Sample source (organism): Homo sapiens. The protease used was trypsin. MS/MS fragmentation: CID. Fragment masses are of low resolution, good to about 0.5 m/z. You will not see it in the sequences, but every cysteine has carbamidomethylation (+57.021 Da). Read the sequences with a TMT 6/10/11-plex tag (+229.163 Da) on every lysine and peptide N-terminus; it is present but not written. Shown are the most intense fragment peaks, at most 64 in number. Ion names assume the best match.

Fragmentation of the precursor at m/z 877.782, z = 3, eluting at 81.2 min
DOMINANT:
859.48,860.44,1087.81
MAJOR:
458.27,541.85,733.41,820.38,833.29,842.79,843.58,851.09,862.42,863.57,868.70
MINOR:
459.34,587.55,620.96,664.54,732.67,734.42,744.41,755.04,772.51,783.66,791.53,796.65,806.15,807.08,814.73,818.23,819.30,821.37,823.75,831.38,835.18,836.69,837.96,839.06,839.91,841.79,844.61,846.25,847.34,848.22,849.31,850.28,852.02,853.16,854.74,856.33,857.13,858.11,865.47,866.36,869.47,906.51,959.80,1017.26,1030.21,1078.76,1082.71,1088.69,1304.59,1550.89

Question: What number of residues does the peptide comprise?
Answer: It contains 21 residues.

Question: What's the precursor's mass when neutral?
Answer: Neutral mass = 3 × (m/z − 1.00728) = 2630.324 Da.

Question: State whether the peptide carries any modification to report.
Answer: Negative.

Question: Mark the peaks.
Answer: 458.27 = y4; 819.30 = y7 +FVD; 906.51 = y8 +S; 1304.59 = y12; 833.29 = y16(2+); 587.55 = b1 +K; 1082.71 = b6; 541.85 = b6(2+); 620.96 = b8(2+) +SA; 664.54 = b9(2+) +S; 806.15 = b12(2+) +PAD; 863.57 = b13(2+) +D; 1030.21 = b16(2+) +SFV; 1087.81 = b17(2+) +D; 823.75 = y16-H2O(2+); 854.74 = b13-H2O(2+); 1078.76 = b17-H2O(2+); 459.34 = y4 M+1

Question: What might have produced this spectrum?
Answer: KPSVPDSASPADDSFVDPGER
Conf.: 99%

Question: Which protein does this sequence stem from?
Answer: SH2/SH3 adapter protein NCK1 (NCK1, P16333), residues 83 to 103.

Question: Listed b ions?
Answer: b1, b6, b8, b9, b12, b13, b16 and b17.

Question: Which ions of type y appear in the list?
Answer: y4, y7, y8, y12 and y16.

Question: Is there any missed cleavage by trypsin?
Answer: No.